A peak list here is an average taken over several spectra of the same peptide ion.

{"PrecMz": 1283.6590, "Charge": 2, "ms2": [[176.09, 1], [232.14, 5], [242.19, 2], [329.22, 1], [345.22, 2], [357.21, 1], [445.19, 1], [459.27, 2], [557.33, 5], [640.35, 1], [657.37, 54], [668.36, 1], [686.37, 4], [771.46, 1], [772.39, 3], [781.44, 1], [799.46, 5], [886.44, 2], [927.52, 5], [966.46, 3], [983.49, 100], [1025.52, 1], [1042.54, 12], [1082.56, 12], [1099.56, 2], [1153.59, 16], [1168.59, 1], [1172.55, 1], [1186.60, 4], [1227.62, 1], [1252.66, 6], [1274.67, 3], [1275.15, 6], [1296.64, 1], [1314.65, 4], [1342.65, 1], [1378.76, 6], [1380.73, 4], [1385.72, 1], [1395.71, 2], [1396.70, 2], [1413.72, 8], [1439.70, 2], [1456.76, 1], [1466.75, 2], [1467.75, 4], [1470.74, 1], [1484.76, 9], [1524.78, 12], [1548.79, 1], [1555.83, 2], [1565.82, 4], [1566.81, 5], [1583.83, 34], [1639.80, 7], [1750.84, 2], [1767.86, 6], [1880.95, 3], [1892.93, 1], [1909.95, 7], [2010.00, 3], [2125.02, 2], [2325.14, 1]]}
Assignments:
232.14  y2
242.19  b2
329.22  b3
345.22  y3
445.19  SLDE internal
459.27  y4
557.33  b5
657.37  y6
668.36  b6-H2O
686.37  b6
771.46  a7
772.39  y7
781.44  b7-H2O
799.46  b7
886.44  y8
927.52  b8
966.46  y9-NH3
983.49  y9
1025.52  b9-NH3
1042.54  b9
1082.56  y10
1099.56  b10
1153.59  y11
1168.59  b11-H2O
1186.60  b11
1252.66  y12
1275.15  p-NH3^2
1296.64  b12-H2O
1314.65  b12
1380.73  y13
1385.72  a13
1395.71  b13-H2O
1396.70  b13-NH3
1413.72  b13
1456.76  a14
1466.75  b14-H2O
1467.75  y14
1484.76  b14
1524.78  y15
1555.83  a15
1565.82  b15-H2O
1566.81  b15-NH3
1583.83  b15
1639.80  y16
1750.84  y17-NH3
1767.86  y17
1880.95  y18
1892.93  b18-NH3
1909.95  b18
2010.00  y19
2125.02  y20
2325.14  y22
ID: IKSLDELQDGSQVAVPNDPTNLGR
Estimated confidence: near certain, 99%
Mods: none | Theoretical neutral mass: 2565.3035 Da | Explained intensity: 95% | From protein: D-methionine-binding lipoprotein MetQ (metQ, P28635) | Protein's organism: Escherichia coli | Stretches of unproven order: I1-K2, P19-T20, G23-R24

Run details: Sample from Escherichia coli. The fragments were produced by HCD.